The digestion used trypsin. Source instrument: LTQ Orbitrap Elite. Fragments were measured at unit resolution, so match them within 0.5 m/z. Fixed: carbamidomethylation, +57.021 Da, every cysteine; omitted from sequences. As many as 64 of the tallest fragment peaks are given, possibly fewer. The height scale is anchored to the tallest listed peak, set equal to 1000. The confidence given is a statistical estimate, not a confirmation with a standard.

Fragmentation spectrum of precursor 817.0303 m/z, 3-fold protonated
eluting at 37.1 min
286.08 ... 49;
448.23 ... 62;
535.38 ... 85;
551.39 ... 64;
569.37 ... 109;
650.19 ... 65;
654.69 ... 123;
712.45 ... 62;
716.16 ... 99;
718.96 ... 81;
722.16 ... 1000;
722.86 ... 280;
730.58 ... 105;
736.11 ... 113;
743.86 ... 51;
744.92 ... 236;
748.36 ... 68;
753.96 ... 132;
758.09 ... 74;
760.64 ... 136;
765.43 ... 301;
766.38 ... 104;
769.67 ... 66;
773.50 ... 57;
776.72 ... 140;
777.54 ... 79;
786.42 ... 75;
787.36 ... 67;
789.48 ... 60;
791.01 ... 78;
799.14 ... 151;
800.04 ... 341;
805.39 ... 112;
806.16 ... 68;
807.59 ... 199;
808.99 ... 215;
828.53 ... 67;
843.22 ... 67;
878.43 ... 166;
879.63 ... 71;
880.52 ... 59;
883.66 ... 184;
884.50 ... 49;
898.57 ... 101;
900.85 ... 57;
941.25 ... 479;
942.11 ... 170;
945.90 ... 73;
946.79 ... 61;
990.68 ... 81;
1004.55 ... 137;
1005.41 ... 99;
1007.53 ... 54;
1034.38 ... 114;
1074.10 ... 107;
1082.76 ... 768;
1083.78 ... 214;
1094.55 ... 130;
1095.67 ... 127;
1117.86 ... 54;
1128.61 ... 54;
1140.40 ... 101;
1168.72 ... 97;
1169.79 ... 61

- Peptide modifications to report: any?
  No, none to report.

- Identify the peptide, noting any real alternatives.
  {"LGDPSVDDVDDKVSEIDDSDASR": "99%"}

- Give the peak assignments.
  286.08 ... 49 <b3>;
448.23 ... 62 <y4>;
535.38 ... 85 <y5>;
551.39 ... 64 <b6-18>;
569.37 ... 109 <b6>;
650.19 ... 65 <n/a>;
654.69 ... 123 <n/a>;
712.45 ... 62 <n/a>;
716.16 ... 99 <n/a>;
718.96 ... 81 <y13(2+)>;
722.16 ... 1000 <b14(2+) or y20(3+)>;
722.86 ... 280 <n/a>;
730.58 ... 105 <n/a>;
736.11 ... 113 <n/a>;
743.86 ... 51 <n/a>;
744.92 ... 236 <n/a>;
748.36 ... 68 <y7-17>;
753.96 ... 132 <n/a>;
758.09 ... 74 <n/a>;
760.64 ... 136 <y21(3+)>;
765.43 ... 301 <y7>;
766.38 ... 104 <y7 iso1>;
769.67 ... 66 <n/a>;
773.50 ... 57 <n/a>;
776.72 ... 140 <y14(2+)>;
777.54 ... 79 <n/a>;
786.42 ... 75 <b15(2+)>;
787.36 ... 67 <n/a>;
789.48 ... 60 <n/a>;
791.01 ... 78 <n/a>;
799.14 ... 151 <n/a>;
800.04 ... 341 <n/a>;
805.39 ... 112 <n/a>;
806.16 ... 68 <n/a>;
807.59 ... 199 <n/a>;
808.99 ... 215 <n/a>;
828.53 ... 67 <n/a>;
843.22 ... 67 <n/a>;
878.43 ... 166 <y8>;
879.63 ... 71 <y8 iso1>;
880.52 ... 59 <n/a>;
883.66 ... 184 <y16(2+)>;
884.50 ... 49 <n/a>;
898.57 ... 101 <b9>;
900.85 ... 57 <n/a>;
941.25 ... 479 <y17(2+)>;
942.11 ... 170 <n/a>;
945.90 ... 73 <n/a>;
946.79 ... 61 <n/a>;
990.68 ... 81 <y18(2+)>;
1004.55 ... 137 <n/a>;
1005.41 ... 99 <n/a>;
1007.53 ... 54 <y9>;
1034.38 ... 114 <y19(2+)>;
1074.10 ... 107 <n/a>;
1082.76 ... 768 <y20(2+)>;
1083.78 ... 214 <n/a>;
1094.55 ... 130 <y10>;
1095.67 ... 127 <n/a>;
1117.86 ... 54 <n/a>;
1128.61 ... 54 <b11>;
1140.40 ... 101 <y21(2+)>;
1168.72 ... 97 <y22(2+)>;
1169.79 ... 61 <n/a>

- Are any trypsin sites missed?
  The count is 1, after K12.

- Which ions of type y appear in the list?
  y4, y5, y7, y8, y9, y10, y13, y14, y16, y17, y18, y19, y20, y21 and y22.

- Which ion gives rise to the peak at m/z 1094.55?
  m/z 1094.55 is labelled y10, which refers to the last 10 residues (SEIDDSDASR), charge 1+.

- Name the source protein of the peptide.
  C2 domain-containing protein (Tb04.29M18.770, Q583I5), residues 308 to 330.